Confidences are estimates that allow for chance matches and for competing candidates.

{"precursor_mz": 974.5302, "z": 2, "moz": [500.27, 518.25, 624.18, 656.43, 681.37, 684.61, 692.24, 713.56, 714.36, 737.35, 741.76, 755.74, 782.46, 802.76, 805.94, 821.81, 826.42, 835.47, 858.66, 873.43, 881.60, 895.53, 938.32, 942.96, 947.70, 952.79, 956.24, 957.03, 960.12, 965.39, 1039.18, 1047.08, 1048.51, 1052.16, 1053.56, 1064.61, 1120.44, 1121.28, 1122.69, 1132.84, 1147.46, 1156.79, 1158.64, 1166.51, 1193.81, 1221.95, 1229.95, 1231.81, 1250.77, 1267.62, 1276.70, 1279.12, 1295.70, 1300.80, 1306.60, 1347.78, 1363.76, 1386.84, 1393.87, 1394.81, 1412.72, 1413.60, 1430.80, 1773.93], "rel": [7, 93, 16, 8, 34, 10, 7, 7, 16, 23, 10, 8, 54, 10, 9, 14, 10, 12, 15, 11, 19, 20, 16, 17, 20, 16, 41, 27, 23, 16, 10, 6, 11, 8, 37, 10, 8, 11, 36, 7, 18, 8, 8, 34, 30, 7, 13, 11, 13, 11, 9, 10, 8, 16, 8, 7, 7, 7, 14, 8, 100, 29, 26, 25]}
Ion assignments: [(518.25, "y4"), (681.37, "y5"), (782.46, "y6"), (895.53, "y7"), (1122.69, "y9"), (1193.81, "y10"), (1393.87, "y12"), (826.42, "b8"), (1053.56, "b10"), (1166.51, "b11"), (1267.62, "b12"), (1430.80, "b13"), (1773.93, "b16"), (500.27, "y4-H2O"), (737.35, "b7-H2O"), (1250.77, "b12-NH3"), (1412.72, "b13-H2O"), (965.39, "p-H2O^2+"), (1394.81, "y12 13C"), (1413.60, "b13-H2O 13C")]
First choice: (ac)-EAVNVSLANLLTYPFVR (90%)
Mods: acetylation on the N-terminus; Elemental formula: C90H142N22O26; Monoisotopic mass: 1947.0466 Da; Error: -0.4 ppm; Cleavages seen: 8 of 16; Precursor neutral mass: 1947.046 Da

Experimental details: Material from Arabidopsis thaliana was analysed. Digestion was done with trypsin. Acquisition was done on LTQ Orbitrap Velos. The fragment scans are low resolution (about ±0.5 m/z).